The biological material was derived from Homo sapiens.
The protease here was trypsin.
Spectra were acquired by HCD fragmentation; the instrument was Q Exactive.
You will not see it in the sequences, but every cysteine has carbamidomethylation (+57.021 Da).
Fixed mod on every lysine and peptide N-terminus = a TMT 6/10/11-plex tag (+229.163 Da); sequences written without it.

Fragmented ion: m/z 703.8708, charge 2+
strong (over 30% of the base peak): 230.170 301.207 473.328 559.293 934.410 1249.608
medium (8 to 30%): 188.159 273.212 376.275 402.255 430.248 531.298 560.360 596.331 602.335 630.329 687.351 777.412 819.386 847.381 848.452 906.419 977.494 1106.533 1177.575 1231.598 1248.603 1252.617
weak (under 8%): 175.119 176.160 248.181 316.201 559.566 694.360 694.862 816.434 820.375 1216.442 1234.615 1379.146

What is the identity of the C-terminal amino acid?
Lysine, symbol K.

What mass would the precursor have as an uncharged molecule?
By the relation M = (m/z − 1.00728) × 2, M is 1405.727 Da.

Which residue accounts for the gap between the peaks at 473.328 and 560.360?
Between the peaks lies a gap of 87.032, matching serine (S), for which the residue mass is 87.032.

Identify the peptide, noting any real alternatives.
AEEAGCSPK
Confidence in the match: very strong

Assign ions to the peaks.
cleaved tag 230.170, a1 273.212, b1 301.207, y1 376.275, a2 402.255, b2 430.248, y2 473.328, a3 531.298, b3 559.293, y3 560.360, a4 602.335, b4 630.329, b5 687.351, parent-H2O++ 694.862, y5 777.412, a6 819.386, b6 847.381, y6 848.452, a7 906.419, b7 934.410, y7 977.494, y8 1106.533

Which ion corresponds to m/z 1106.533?
Assignment for m/z 1106.533: y8, i.e. the last 8 residues (EEAGCSPK), charge 1+.

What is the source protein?
Group 10 secretory phospholipase A2 (PLA2G10, O15496), residues 95 to 103.

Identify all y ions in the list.
y1, y2, y3, y5, y6, y7 and y8.